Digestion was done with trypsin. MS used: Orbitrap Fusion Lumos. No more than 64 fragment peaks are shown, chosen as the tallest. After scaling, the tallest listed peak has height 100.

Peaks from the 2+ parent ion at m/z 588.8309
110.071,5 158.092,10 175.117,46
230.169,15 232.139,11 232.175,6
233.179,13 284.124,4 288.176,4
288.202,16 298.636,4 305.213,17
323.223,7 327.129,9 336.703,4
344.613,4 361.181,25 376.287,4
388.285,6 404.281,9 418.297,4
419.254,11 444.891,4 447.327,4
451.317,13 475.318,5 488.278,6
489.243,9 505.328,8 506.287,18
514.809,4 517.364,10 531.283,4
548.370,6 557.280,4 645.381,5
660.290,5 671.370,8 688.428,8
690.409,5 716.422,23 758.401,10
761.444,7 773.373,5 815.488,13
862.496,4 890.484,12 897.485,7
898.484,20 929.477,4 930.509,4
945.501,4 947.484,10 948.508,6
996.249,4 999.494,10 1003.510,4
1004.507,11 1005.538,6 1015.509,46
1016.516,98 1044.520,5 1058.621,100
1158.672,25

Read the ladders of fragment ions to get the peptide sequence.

Precursor record: m/z 588.8309 | charge 2+ | neutral mass 1175.647 Da.

y series from the C-terminal end, starting value H2O + H+ (19.018):
y1 175.117: +156.099 = R
y2 232.139: +57.022 = G
y3 361.181: +129.042 = E
y? 660.290: +299.109 = a stretch of undetermined residues
y? 773.373: +113.083 = L/I
Intact peptide (MH+) less the final y ion: 403.28 = V with the terminal +304.21

Reading the b ions from the N-terminus, with a proton (1.007) as the start:
b1 404.281: +403.274 = V with the terminal +304.21
b2 517.364: +113.083 = L/I

Together the steps give (+304.21)-VL[gap 299.109]EGR, with each open stretch written as its mass. Mass does not tell L from I, so L stands for either.

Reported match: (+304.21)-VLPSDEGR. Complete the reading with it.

299.109: PSD, 299.112 by calculation
The whole peptide comes to 1175.647 Da, against 1175.647 measured.

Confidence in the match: highly likely
Identified fragments:
y1-NH3	158.092
y1	175.117
y2	232.139
whole tag	305.213
y3	361.181
a1	376.287
b1	404.281
b2	517.364
y6	660.290
y7	773.373